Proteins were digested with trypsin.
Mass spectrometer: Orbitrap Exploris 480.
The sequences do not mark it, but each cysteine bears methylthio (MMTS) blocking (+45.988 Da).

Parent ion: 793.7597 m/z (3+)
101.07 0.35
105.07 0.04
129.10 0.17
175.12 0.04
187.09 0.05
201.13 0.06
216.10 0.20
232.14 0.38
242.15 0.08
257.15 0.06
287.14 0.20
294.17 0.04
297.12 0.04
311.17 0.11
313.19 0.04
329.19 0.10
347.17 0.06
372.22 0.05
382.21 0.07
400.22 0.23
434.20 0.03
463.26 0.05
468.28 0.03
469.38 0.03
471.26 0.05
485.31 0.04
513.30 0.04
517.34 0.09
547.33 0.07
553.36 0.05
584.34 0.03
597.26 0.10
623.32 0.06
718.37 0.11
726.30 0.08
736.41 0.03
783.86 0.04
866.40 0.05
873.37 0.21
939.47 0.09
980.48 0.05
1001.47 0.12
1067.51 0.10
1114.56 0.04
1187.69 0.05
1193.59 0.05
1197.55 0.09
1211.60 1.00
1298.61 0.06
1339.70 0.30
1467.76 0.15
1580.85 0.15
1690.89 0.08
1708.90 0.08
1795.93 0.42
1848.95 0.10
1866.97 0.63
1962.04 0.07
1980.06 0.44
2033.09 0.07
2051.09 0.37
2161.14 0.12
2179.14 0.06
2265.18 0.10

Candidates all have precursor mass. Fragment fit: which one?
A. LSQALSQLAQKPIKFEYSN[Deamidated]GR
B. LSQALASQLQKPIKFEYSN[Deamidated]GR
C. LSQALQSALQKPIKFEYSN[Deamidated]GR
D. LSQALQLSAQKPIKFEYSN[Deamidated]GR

B: LSQALASQLQKPIKFEYSN[Deamidated]GR. b and y ions with a match: 20 for A, 24 for B, 21 for C and 20 for D.

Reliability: 99%
Annotation:
1211.60,y10
1866.97,y16
1980.06,y17
1795.93,y15
232.14,y2
2051.09,y18
101.07,imm Q
1339.70,y11
400.22,b4
873.37,y7
287.14,int SQA
216.10,int SQ
1580.85,y13
1467.76,y12
1001.47,y8
2161.14,y19-H2O
311.17,b3-H2O
329.19,b3
1848.95,y16-H2O
597.26,y5
726.30,y6
1690.89,y14-H2O
1708.90,y14
242.15,int QL
1962.04,y17-H2O
2033.09,b18
382.21,b4-H2O
347.17,y3
2179.14,y19
372.22,a4
1193.59,y10-H2O
513.30,b5
175.12,y1
1114.56,y9
313.19,int QAL
485.31,a5
434.20,y4
584.34,b6